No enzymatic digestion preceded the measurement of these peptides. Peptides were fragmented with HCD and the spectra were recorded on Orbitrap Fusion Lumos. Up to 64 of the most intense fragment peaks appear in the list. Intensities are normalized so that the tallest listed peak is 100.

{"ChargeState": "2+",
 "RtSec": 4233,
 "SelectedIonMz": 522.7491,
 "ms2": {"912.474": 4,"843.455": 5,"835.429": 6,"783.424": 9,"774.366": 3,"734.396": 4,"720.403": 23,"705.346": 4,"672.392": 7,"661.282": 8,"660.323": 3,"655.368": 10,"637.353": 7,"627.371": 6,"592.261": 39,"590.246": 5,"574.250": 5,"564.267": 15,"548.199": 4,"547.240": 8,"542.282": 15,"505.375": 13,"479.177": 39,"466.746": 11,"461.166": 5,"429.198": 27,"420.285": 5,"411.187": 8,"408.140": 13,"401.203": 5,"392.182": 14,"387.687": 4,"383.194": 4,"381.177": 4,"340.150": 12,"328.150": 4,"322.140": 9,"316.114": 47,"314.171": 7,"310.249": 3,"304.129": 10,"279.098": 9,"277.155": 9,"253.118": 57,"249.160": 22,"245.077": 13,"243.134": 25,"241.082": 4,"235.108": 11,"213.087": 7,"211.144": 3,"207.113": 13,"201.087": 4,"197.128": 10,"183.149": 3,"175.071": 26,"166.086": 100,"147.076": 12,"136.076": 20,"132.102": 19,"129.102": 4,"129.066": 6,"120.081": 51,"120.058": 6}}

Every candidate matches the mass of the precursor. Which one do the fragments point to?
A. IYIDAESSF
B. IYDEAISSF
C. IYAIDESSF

Answer: B

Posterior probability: 0.99
Fragment annotation:
  166.086 y1
  253.118 y2
  120.081 immonium F
  316.114 internal DEA
  479.177 internal YDEA
  592.261 b5
  429.198 internal DEAI
  175.071 internal SS
  249.160 a2
  136.076 immonium Y
  564.267 a5
  392.182 b3
  408.140 internal YDE
  245.077 internal DE
  340.150 y3
  147.076 internal SS-CO
  235.108 y2-H2O
  322.140 y3-H2O
  277.155 b2
  279.098 internal YD
  314.171 internal EAI
  401.203 internal EAIS
  574.250 b5-H2O
  201.087 internal EA
  705.346 b6
  774.366 b7-H2O